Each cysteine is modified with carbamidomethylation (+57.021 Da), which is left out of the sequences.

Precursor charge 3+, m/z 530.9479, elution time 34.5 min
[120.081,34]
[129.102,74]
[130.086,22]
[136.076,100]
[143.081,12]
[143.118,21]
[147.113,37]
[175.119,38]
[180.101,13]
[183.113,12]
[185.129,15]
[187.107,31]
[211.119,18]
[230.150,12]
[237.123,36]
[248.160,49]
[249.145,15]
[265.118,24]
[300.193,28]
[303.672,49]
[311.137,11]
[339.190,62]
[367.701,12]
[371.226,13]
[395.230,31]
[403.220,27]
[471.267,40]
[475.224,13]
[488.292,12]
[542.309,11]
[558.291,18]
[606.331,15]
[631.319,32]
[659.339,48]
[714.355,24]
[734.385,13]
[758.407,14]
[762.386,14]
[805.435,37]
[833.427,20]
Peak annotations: {"y1": 147.113, "y2": 248.160, "y3": 395.230, "y4": 558.291, "y5": 659.339, "y6": 758.407, "b4": 471.267, "b7": 762.386, "b8": 833.427, "y1-H2O": 129.102, "y1-NH3": 130.086, "y2-H2O": 230.150, "b2-NH3": 211.119, "b13-NH3++": 714.355, "a8": 805.435, "int(TY-CO)": 237.123, "int(TY)": 265.118, "int(YF)": 311.137, "immonium F": 120.081, "immonium Y": 136.076}
Sequence: ARKDYAGAVTYFTK
Chance of being right: 99%
Next best: n/a
Calculated monoisotopic mass: 1589.8202 Da
Precursor mass error: +1.1 ppm
Matched intensity: 60%
Protein match: Tetratricopeptide repeat-containing protein (SAMN04488557_2848, A0A1I7NQG7)
Location: 392-405
Precursor neutral mass: 1589.822 Da

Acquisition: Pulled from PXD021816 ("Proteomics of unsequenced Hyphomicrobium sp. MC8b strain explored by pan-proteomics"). This sample is of Hyphomicrobium sp. MC8b origin. Proteolysis: trypsin. The instrument in this experiment was Q Exactive HF.